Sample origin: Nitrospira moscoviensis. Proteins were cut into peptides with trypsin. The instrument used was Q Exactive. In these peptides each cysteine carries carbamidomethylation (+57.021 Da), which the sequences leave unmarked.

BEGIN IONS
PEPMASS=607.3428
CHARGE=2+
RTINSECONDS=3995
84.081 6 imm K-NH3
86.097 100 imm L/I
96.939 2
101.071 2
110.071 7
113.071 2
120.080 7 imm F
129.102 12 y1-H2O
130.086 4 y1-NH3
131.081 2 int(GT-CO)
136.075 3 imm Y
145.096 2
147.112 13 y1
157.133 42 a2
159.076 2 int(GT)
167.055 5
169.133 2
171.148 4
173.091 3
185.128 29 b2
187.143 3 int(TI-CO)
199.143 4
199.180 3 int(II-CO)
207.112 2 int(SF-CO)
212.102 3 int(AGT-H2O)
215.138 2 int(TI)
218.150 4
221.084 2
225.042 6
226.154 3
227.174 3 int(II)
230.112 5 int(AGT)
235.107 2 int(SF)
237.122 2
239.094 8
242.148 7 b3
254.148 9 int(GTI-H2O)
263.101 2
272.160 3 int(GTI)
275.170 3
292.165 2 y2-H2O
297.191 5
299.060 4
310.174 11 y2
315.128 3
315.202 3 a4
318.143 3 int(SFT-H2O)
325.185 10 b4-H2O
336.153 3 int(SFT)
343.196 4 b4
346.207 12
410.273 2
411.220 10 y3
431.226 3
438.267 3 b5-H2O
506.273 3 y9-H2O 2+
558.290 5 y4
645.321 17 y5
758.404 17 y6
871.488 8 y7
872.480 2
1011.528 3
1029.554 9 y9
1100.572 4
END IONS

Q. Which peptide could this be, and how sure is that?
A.
  LAGTIISFTYK [very high, 99%]

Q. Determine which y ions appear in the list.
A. y1, y2, y3, y4, y5, y6, y7 and y9.

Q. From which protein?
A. Putative SAM-dependent methyltransferase (NITMOv2_3500, A0A0K2GH06), residues 67 to 77.